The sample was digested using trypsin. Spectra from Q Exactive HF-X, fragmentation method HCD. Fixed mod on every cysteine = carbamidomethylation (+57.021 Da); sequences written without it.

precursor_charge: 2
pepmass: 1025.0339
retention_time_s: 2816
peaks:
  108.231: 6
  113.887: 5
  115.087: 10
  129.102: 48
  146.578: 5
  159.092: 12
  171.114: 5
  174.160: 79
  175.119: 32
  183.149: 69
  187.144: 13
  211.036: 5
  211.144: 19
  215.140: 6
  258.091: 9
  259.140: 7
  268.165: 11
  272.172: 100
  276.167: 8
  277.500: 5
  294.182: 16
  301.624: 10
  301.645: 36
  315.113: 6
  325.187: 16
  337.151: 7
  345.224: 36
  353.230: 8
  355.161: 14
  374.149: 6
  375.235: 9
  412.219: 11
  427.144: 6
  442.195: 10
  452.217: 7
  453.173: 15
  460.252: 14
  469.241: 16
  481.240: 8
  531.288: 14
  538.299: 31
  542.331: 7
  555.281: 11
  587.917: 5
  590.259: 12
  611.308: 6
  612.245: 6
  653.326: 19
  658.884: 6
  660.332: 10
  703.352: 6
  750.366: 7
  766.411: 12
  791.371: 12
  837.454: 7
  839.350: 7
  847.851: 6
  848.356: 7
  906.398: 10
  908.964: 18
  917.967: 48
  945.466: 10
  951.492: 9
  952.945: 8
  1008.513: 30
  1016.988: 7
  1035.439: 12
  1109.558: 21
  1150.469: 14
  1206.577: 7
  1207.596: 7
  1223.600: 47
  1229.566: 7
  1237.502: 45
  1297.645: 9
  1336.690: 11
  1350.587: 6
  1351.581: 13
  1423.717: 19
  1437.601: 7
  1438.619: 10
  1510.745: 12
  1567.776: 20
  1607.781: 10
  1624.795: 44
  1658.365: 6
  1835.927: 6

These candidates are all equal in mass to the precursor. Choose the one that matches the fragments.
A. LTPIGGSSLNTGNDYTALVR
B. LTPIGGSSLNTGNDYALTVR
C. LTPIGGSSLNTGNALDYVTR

Selected: C, LTPIGGSSLNTGNALDYVTR. Per candidate, the matched b and y ions number 14 for A, 15 for B and 19 for C.

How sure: almost certain
Peak identities: y1 at 175.12; a2 at 187.14; b2 at 215.14; y2-NH3 at 259.14; internal PIG at 268.17; y2 at 276.17; b3-H2O at 294.18; internal PIGG at 325.19; y3 at 375.24; internal PIGGS at 412.22; y4 at 538.30; y10(2+) at 555.28; y5 at 653.33; y12-NH3(2+) at 660.33; y13-H2O(2+) at 703.35; y6 at 766.41; y7 at 837.45; y18-H2O(2+) at 908.96; y18(2+) at 917.97; y8 at 951.49; y9 at 1008.51; y10 at 1109.56; y11-NH3 at 1206.58; y11 at 1223.60; y12 at 1336.69; y13 at 1423.72; y14 at 1510.75; y15 at 1567.78; y16-NH3 at 1607.78; y16 at 1624.80